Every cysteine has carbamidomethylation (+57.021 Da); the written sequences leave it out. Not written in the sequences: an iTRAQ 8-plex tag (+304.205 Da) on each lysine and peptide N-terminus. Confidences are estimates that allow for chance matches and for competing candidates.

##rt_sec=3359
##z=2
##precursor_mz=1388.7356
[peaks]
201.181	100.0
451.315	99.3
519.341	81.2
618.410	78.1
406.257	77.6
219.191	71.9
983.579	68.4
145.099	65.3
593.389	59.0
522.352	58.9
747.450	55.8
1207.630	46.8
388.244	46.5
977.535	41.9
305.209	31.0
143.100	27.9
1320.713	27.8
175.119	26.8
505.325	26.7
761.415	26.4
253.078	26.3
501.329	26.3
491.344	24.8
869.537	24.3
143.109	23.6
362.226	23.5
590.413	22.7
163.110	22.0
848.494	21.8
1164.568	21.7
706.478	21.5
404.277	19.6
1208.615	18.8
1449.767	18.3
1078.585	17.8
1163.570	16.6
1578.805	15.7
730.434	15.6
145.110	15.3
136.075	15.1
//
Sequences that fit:
1. TLVETETELEEAEEYLAAK | 0.99
Elemental formula: C108[13C]14H198N26[15N]2O44
Theoretical neutral mass: 2775.4527 Da
Explained intensity: 58%
Cleavages seen: 16 of 18
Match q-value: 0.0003
Marked peaks:
  451.315 y1
  522.352 y2
  593.389 y3
  706.478 y4
  869.537 y5
  406.257 b1
  519.341 b2
  618.410 b3
  747.450 b4
  848.494 b5
  977.535 b6
  1078.585 b7
  1207.630 b8
  1320.713 b9
  1449.767 b10
  1578.805 b11
  505.325 y2-NH3
  501.329 b2-H2O
  491.344 a2
  590.413 a3
  136.075 imm Y
  305.209 tag ion

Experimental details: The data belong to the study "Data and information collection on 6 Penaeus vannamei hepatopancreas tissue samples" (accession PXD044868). organism=Penaeus vannamei. Recorded for this sample: material: hepatopancreas; treatment: white spot syndrome virus infection; time: 12 h post infection. Digestion enzyme: trypsin. MS instrument: Q Exactive HF.